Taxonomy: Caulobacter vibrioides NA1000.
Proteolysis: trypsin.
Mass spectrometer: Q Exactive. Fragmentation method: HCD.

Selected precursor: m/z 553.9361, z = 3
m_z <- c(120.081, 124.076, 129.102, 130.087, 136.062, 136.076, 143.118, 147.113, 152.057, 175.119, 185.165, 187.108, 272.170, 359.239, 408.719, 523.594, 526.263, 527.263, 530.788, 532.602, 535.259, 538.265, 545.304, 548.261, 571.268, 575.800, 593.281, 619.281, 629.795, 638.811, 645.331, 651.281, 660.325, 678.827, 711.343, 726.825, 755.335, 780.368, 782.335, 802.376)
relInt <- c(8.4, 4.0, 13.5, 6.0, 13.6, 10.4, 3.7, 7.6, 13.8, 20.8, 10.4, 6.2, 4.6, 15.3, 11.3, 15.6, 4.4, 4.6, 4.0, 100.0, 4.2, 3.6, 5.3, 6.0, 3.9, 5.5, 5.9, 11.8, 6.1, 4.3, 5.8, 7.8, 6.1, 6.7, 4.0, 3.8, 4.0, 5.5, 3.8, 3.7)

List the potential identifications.
M[Oxidation]RVYYDRDADLAR
Posterior probability: 99%

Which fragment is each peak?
{"Y immonium": 136.076, "y1": 175.119, "y3": 359.239, "y7^2": 408.719, "precursor-CH4SO^3": 532.602, "y5": 545.304, "precursor-NH3^3": 548.261, "b10^2": 651.281, "y6": 660.325, "y11^2": 678.827, "b6-CH4SO": 780.368}

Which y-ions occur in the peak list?
y1, y3, y5, y6, y7 and y11.

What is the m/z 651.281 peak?
m/z 651.281 is b10^2: the first 10 residues (MRVYYDRDAD), charge 2+.